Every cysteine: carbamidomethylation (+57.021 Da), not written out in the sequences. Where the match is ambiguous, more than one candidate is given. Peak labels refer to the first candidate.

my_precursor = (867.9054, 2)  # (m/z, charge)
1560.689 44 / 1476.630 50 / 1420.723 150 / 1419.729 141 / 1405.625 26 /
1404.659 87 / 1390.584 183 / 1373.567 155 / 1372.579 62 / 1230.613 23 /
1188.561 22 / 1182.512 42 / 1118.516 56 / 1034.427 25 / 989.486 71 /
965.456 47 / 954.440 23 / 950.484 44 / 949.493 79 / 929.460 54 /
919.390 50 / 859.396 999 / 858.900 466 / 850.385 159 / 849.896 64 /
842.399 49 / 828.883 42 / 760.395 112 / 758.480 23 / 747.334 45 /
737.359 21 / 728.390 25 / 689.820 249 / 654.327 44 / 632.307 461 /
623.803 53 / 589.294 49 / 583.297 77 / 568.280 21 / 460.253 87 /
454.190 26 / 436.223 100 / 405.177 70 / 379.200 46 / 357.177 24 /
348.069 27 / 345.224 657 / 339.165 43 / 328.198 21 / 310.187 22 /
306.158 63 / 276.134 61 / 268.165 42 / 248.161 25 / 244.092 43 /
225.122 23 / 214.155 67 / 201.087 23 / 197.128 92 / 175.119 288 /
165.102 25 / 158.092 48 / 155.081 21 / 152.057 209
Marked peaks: 175.119 y1; 345.224 y3; 460.253 y4; 589.294 y5; 568.280 y9^2+; 632.307 y10^2+; 689.820 y11^2+; 747.334 y12^2+; 357.177 b3; 1390.584 b11; 1560.689 b13; 158.092 y1-NH3; 328.198 y3-NH3; 989.486 y8-NH3; 1118.516 y9-NH3; 1476.630 y12-NH3; 225.122 b2-NH3; 339.165 b3-H2O; 454.190 b4-H2O; 1372.579 b11-H2O; 1373.567 b11-NH3; 214.155 a2; 858.900 precursor-H2O^2+; 859.396 precursor-NH3^2+; 244.092 int(DQ); 405.177 int(QEF)
Proposed peptide: QLDDQEFNREDGLR
Confidence: very high, 99%
PTMs: none | Formula: C71H111N23O28 | Monoisotopic mass: 1733.7969 Da | Precursor error: -0.4 ppm | Intensity explained: 66% | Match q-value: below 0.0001 | Protein: Lipoprotein, putative (SPO1320, Q5LTU2) | Location: 639-652 | Taxon: Ruegeria pomeroyi | Observed mass: 1733.796 Da | Residues the ladder does not order: Q1-L2, E6-R9, G12-L13

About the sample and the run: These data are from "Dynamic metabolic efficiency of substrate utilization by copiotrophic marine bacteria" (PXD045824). Species listed for the study: Alteromonas macleodii and Ruegeria pomeroyi DSS-3. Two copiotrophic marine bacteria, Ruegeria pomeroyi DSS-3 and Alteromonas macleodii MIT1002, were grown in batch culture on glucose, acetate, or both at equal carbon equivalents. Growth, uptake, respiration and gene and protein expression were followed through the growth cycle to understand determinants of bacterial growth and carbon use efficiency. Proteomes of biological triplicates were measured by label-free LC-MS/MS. Proteins were subjected to digestion with trypsin. Recorded on Orbitrap Fusion.